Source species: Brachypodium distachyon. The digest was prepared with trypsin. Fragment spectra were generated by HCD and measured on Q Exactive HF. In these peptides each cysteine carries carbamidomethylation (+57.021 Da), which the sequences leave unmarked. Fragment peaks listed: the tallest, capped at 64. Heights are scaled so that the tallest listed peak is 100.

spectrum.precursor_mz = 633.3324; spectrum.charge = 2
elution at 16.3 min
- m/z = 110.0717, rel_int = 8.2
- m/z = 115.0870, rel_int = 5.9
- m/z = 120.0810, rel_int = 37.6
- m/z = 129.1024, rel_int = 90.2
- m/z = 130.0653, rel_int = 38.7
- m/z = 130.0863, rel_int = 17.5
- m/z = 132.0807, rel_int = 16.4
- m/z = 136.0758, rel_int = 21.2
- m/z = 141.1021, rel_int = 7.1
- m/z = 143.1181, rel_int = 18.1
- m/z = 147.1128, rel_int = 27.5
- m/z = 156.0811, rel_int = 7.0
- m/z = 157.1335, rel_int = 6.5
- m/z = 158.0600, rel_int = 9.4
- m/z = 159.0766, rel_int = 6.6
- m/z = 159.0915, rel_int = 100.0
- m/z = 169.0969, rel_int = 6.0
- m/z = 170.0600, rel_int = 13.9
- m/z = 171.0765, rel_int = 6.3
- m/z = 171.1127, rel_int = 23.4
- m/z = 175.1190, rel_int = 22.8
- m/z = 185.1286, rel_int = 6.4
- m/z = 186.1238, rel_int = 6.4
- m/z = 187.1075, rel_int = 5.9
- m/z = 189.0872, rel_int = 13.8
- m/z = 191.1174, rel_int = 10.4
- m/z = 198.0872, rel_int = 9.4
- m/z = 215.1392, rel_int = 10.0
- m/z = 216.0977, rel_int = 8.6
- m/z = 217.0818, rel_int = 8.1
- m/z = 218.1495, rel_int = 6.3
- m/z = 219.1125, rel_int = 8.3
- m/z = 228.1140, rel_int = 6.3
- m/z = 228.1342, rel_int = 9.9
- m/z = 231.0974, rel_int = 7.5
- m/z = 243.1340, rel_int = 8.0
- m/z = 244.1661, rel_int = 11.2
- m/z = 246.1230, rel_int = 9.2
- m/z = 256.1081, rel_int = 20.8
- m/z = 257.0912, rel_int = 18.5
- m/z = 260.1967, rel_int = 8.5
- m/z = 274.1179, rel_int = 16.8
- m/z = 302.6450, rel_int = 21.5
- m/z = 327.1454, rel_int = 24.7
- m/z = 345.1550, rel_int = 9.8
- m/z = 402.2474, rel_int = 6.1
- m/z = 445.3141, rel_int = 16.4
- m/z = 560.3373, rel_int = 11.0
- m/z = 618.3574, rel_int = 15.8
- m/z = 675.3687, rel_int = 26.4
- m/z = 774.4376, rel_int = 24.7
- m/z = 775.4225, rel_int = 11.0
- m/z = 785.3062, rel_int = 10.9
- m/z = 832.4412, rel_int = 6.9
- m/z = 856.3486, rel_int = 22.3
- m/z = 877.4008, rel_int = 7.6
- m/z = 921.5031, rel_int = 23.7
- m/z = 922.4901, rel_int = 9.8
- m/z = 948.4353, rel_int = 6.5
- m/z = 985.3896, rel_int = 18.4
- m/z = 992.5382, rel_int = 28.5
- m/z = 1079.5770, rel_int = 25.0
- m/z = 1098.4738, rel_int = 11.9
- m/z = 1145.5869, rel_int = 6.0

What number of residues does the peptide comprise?
11 residues long.

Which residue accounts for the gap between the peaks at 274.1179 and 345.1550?
Peak-to-peak difference 71.0371; matches alanine (A), residue mass 71.0371.

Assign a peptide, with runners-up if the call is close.
WSAFVDDGKIK
Reliability: 0.99

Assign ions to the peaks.
120.0810 is imm F, 129.1024 is y(1)-H2O, 130.0863 is y(1)-NH3, 147.1128 is y(1), 159.0766 is internal SA, 159.0915 is imm W, 186.1238 is internal GK, 191.1174 is internal AF-CO, 219.1125 is internal AF, 246.1230 is a(2), 256.1081 is b(2)-H2O, 260.1967 is y(2), 274.1179 is b(2), 327.1454 is b(3)-H2O, 345.1550 is b(3), 445.3141 is y(4), 560.3373 is y(5), 675.3687 is y(6), 774.4376 is y(7), 921.5031 is y(8), 992.5382 is y(9), 1079.5770 is y(10)

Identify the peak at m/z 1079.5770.
m/z 1079.5770 represents y(10), namely the last 10 residues (SAFVDDGKIK), charge 1+.